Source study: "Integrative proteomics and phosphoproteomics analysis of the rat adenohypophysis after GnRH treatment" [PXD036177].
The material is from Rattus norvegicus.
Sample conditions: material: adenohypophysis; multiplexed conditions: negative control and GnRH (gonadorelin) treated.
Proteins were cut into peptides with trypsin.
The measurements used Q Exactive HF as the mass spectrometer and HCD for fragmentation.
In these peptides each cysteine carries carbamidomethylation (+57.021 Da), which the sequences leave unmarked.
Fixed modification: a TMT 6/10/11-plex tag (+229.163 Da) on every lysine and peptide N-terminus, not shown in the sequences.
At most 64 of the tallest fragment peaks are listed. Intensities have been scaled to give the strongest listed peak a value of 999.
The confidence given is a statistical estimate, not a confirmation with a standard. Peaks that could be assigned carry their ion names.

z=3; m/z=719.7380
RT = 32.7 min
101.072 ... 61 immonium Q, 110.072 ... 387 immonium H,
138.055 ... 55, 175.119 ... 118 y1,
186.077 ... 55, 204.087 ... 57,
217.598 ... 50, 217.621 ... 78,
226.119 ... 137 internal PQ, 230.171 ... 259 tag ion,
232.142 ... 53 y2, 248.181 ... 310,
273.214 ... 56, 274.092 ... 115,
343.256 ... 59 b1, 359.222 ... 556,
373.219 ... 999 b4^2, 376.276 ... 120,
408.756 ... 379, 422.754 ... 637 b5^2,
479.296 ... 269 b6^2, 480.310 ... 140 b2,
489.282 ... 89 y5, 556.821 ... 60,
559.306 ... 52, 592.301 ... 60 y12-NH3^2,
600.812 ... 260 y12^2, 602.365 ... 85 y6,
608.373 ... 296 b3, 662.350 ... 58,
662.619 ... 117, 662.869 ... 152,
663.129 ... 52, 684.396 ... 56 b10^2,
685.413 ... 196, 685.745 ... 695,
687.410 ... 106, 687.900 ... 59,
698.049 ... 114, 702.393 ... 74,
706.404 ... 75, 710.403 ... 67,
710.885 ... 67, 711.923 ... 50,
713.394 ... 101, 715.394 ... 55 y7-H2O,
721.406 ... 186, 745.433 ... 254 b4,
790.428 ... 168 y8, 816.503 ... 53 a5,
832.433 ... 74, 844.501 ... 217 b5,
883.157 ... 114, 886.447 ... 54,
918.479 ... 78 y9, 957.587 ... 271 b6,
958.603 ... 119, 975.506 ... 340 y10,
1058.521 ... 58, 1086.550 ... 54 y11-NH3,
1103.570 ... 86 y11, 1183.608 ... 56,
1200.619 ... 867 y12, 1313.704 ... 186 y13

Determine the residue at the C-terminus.
Arginine, R.

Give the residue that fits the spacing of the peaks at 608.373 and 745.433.
The observed gap, 137.060, agrees with the residue mass of histidine (H), 137.059.

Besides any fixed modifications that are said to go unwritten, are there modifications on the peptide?
No, nothing to report.

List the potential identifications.
IHQHVLPQGQGMLSGIGR
Reliability: high